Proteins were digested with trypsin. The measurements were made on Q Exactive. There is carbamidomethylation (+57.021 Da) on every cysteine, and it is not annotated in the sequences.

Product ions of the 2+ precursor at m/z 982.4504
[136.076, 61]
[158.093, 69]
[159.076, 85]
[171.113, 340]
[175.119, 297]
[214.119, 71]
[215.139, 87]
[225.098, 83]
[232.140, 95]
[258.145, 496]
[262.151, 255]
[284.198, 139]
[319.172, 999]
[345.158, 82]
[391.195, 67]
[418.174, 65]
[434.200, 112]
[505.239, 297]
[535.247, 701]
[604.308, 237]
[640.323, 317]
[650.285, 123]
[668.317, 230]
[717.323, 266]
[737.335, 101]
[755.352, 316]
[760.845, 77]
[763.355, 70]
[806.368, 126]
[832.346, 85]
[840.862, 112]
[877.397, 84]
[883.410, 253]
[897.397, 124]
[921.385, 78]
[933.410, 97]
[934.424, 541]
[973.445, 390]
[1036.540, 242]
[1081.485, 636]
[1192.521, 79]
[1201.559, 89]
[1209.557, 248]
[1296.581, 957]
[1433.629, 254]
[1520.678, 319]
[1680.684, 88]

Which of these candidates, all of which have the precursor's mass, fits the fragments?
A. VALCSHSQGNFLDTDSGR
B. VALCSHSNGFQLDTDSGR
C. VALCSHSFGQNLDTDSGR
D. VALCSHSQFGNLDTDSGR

D fits best. Ion types: b and y; matched: 23 for A, 21 for B, 22 for C and 25 for D.

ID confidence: 99%
Assigned peaks: y1 (175.12), y2 (232.14), y3 (319.17), y4 (434.20), y5 (535.25), y6 (650.29), y7 (763.36), y8 (877.40), y9 (934.42), y10 (1081.49), y11 (1209.56), y12 (1296.58), y13 (1433.63), y13^2 (717.32), y14 (1520.68), y14^2 (760.85), y15 (1680.68), y15^2 (840.86), y16^2 (897.40), b2 (171.11), b3 (284.20), b6 (668.32), b7 (755.35), b8 (883.41), b11 (1201.56), y1-NH3 (158.09), y11-NH3 (1192.52), y15-NH3^2 (832.35), b7-H2O (737.34), a6 (640.32), parent-H2O^2 (973.45), SH internal (225.10), ALC internal (345.16)